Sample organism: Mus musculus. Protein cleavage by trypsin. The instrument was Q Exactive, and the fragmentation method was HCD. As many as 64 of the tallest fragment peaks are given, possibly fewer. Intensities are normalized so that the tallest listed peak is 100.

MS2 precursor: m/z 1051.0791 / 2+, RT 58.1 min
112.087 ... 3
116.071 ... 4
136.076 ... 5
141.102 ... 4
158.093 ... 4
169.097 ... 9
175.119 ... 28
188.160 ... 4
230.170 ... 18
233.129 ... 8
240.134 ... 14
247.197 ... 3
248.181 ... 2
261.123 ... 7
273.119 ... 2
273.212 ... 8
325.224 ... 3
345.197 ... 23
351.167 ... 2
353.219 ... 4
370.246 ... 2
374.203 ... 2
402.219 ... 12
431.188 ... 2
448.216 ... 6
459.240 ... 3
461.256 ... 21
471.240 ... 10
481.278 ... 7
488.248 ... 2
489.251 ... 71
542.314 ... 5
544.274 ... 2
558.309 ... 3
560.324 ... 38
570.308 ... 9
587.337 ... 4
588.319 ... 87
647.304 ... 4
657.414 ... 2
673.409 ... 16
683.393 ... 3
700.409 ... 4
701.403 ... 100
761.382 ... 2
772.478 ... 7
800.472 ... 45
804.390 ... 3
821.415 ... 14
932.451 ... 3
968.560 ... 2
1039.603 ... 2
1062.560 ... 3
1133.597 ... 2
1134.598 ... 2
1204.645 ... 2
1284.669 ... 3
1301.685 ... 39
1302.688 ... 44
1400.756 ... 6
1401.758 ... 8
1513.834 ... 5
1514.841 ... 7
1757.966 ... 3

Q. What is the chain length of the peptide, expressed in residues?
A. Length: 18 residues.

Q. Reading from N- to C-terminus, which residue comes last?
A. Arginine (R).

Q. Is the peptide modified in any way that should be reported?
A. Yes. What should be reported: a TMT 6/10/11-plex tag on the N-terminus.

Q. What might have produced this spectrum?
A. [TMT6plex]-DGSVLVPAALQPYLGTDR (99%)

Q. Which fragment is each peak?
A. 112.087 immonium R-NH3 | 136.076 immonium Y | 141.102 int(PA-CO) | 158.093 y1-NH3 | 169.097 int(PA) | 175.119 y1 | 230.170 cleaved tag | 233.129 int(PY-CO) | 240.134 int(PAA) | 261.123 int(PY) | 273.119 y2-NH3 | 345.197 b1 | 353.219 int(PAAL) | 402.219 b2 | 431.188 y4-NH3 | 448.216 y4 | 461.256 a3 | 471.240 b3-H2O | 481.278 int(PAALQ) | 489.251 b3 | 544.274 y5-NH3 | 560.324 a4 | 570.308 b4-H2O | 588.319 b4 | 647.304 int(PYLGTD) | 673.409 a5 | 683.393 b5-H2O | 701.403 b5 | 772.478 a6 | 800.472 b6 | 804.390 y7-NH3 | 821.415 y7 | 932.451 y8-NH3 | 968.560 b8 | 1039.603 b9 | 1062.560 y9 | 1133.597 y10 | 1134.598 y10 13C | 1284.669 y12-NH3 | 1301.685 y12 | 1302.688 y12 13C | 1400.756 y13 | 1401.758 y13 13C | 1513.834 y14 | 1514.841 y14 13C

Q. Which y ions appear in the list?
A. y1, y4, y7, y9, y10, y12, y13 and y14.

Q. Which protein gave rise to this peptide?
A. Serine--tRNA ligase, mitochondrial (Sars2, Q9JJL8), residues 472 to 489.